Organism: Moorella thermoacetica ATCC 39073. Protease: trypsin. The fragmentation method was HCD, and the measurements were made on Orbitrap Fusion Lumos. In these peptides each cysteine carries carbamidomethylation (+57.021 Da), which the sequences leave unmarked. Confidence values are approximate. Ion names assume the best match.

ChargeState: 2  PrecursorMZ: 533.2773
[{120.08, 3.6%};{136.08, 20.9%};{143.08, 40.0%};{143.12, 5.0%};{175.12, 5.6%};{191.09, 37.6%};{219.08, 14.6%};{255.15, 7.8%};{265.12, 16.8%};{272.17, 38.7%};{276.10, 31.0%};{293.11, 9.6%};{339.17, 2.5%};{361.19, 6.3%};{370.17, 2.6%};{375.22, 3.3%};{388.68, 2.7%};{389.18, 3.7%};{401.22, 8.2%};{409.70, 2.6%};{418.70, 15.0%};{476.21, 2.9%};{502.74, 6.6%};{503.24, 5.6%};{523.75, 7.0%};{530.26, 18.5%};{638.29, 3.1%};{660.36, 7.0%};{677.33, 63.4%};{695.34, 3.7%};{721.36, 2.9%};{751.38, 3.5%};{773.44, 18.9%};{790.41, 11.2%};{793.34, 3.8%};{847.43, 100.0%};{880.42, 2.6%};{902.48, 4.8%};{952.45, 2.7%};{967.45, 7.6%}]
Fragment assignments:
* 375.22 = y3
* 660.36 = y6
* 773.44 = y7
* 902.48 = y8
* 293.11 = b2
* 265.12 = a2
* 136.08 = imm(Y)
Peptide call: YELGDIVEK
Reliability: almost certain, 99%
Formula: C48H76N10O17 | Precursor error: +1.0 ppm | Matched intensity: 15% | Cleavages seen: 4 of 8 | Precursor neutral mass: 1064.540 Da | Order taken from the database: G4-I6, V7-K9
Apparently also in the isolation window: SMGLFEEPR, charge 2, m/z 533.26; its peaks: y1 175.12, b2 219.08, y2 272.17, b3 276.10, b4 389.18, y3 401.22, y4 530.26, y5 677.33, y6 790.41, y7 847.43